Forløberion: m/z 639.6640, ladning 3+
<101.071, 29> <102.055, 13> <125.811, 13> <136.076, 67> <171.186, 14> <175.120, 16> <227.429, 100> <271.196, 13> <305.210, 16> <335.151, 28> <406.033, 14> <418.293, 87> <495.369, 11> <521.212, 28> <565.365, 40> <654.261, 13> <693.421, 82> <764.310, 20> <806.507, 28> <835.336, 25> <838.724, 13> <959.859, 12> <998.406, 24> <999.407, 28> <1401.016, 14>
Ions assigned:
175.120 y1
335.151 y2
521.212 y4
764.310 y6
835.336 y7
998.406 y8
418.293 b1
565.365 b2
693.421 b3
806.507 b4
101.071 immonium Q
102.055 immonium E
136.076 immonium Y
305.210 cleaved tag
999.407 y8 iso1
ID: (itraq8)-IFQILYANEGEC(cam)R
Probability correct: 99%
Runners-up: -
Modifications: an iTRAQ 8-plex tag on the N-terminus and carbamidomethylation on C12 | Elemental formula: C78[13C]7H133N22[15N]O25S | Calculated mass: 1915.9769 Da | Precursor mass error: -3.5 ppm | Explained intensity: 71% | Bonds covered: 10 of 12 | Order not shown by the fragments: N8-E9, G10-E11

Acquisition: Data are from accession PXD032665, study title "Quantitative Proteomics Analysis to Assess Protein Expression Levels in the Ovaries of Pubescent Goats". The sample comes from Capra hircus. Sample conditions: strain: Anhui white goat; material: ovary; itraq mix: prepubertal and pubertal ovaries. Cleaved with trypsin. Which instrument? Q Exactive HF.